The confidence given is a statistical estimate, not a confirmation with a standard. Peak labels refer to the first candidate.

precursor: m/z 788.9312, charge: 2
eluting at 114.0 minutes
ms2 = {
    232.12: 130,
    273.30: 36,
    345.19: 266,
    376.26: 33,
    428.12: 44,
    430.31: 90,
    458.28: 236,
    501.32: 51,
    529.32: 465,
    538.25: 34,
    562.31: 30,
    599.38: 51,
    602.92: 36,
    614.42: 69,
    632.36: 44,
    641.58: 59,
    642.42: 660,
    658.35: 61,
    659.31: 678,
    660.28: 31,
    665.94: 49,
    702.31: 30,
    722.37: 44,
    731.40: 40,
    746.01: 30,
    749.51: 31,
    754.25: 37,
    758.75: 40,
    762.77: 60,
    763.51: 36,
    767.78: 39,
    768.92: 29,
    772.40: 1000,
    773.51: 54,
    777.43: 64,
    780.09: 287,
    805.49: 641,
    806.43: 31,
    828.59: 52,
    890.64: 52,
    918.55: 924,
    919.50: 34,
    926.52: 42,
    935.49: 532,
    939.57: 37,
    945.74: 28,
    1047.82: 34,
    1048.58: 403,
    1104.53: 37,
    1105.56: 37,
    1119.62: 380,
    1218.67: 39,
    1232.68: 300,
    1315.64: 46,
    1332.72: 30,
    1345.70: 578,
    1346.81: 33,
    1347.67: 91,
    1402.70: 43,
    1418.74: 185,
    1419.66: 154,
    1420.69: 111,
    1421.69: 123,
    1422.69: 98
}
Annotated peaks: 232.12 y2 +GR | 562.31 y5 +SQD | 659.31 y6 +P | 772.40 y7 +L | 935.49 y8 +Y | 1048.58 y9 +L | 1119.62 y10 +A | 1232.68 y11 +L | 345.19 b1 +[TMT6plex]-D | 458.28 b2 +L | 529.32 b3 +A | 642.42 b4 +L | 805.49 b5 +Y | 918.55 b6 +L | 1345.70 b10 | 1402.70 b11 +G | 430.31 a2 | 501.32 a3 | 614.42 a4 | 777.43 a5 | 890.64 a6 | 780.09 parent-H2O^2 | 660.28 y6 M+1 | 773.51 y7 M+1 | 806.43 b5 M+1 | 919.50 b6 M+1 | 1346.81 b10 M+1
Likeliest peptide: [TMT6plex]-DLALYLPSQDGR (high, 99%)
Mods: a TMT 6/10/11-plex tag on the N-terminus
Calculated monoisotopic mass: 1575.8460 Da
Error: +1.2 ppm
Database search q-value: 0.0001
Protein's organism: Homo sapiens
Stretches of unproven order: S8-D10

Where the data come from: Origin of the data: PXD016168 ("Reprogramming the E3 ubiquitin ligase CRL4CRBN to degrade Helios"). Source species: Homo sapiens. Recorded for this sample: run type: fraction series; strain: Jurkat; material: cells; health: T-cell acute lymphoblastic leukemia cell line; time: 4 hours; tmt channels: vehicle (DMSO) x3, ALV1 1 µM, ALV2 1 µM; fraction: 3. Digested with trypsin. Recorded with CID fragmentation (instrument: Orbitrap Fusion Lumos). Fragments were measured at unit resolution, so match them within 0.5 m/z.